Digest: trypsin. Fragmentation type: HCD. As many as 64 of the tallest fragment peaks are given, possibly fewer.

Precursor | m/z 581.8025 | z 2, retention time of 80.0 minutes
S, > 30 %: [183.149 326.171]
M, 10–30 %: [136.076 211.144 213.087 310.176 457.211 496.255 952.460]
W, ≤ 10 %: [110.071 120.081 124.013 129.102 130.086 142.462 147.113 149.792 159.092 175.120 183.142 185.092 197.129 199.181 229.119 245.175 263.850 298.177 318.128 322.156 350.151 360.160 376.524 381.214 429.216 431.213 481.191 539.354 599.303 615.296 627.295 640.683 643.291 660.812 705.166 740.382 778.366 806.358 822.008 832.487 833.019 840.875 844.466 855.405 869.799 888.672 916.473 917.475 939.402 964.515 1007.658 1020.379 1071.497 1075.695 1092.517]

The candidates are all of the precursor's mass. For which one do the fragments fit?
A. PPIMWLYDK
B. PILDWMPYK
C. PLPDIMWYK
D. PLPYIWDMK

C fits best. Matched b and y ions by option: 2 for A, 4 for B, 8 for C and 4 for D.

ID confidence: high
Ion assignments: 147.113: y(1), 310.176: y(2), 496.255: y(3), 627.295: y(4), 740.382: y(5), 855.405: y(6), 952.460: y(7), 211.144: b(2), 129.102: y(1)-H2O, 130.086: y(1)-NH3, 183.149: a(2), 185.092: internal-PD-CO, 213.087: internal-PD, 229.119: internal-DI, 318.128: internal-MW, 322.156: internal-WY-CO, 326.171: internal-LPD, 350.151: internal-WY, 360.160: internal-DIM, 431.213: internal-IMW, 457.211: internal-PDIM, 481.191: internal-MWY, 643.291: internal-PDIMW, 806.358: internal-PDIMWY, 136.076: imm(Y), 159.092: imm(W)